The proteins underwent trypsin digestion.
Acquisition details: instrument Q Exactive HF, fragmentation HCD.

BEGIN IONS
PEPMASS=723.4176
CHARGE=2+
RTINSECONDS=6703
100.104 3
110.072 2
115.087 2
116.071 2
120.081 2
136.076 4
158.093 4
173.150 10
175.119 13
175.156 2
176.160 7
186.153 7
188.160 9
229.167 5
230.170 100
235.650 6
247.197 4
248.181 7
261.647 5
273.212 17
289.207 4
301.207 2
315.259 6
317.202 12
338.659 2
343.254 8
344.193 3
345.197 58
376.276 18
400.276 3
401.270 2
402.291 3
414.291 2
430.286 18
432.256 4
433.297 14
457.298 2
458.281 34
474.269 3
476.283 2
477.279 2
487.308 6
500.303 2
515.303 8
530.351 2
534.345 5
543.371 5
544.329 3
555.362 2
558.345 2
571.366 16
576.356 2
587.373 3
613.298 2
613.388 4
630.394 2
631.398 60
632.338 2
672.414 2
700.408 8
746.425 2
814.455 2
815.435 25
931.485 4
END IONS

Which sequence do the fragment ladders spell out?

With m/z 723.4176 and charge 2+, the precursor has a neutral mass of 1444.821 Da.

Stepping through the y ions from the C-terminus, beginning from water plus a proton (19.018):
y1 376.276: +357.258 = K(+229.16)
y2 433.297: +57.021 = G
y3 534.345: +101.048 = T
y4 631.398: +97.053 = P
y5 746.425: +115.027 = D
Remainder from the last y ion to MH+: 699.40 = residues left unassigned

b ions, from the N-terminus, starting at a proton (1.007):
b1 345.197: +344.190 = D with the terminal +229.16
b2 458.281: +113.084 = L/I
b3 571.366: +113.085 = L/I
b4 700.408: +129.042 = E
b5 815.435: +115.027 = D

The matching sequence is [+229.1629]-DLIEDPTGK[+229.1629], which has a calculated mass of 1444.818 Da. The steps do not tell L from I, so the letters chosen there are not shown by the ladders.

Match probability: 99%
Assignments:
- 376.276: y1
- 433.297: y2
- 534.345: y3
- 631.398: y4
- 746.425: y5
- 345.197: b1
- 458.281: b2
- 571.366: b3
- 700.408: b4
- 815.435: b5
- 613.388: y4-H2O
- 317.202: a1
- 430.286: a2
- 543.371: a3
- 672.414: a4
- 230.170: intact tag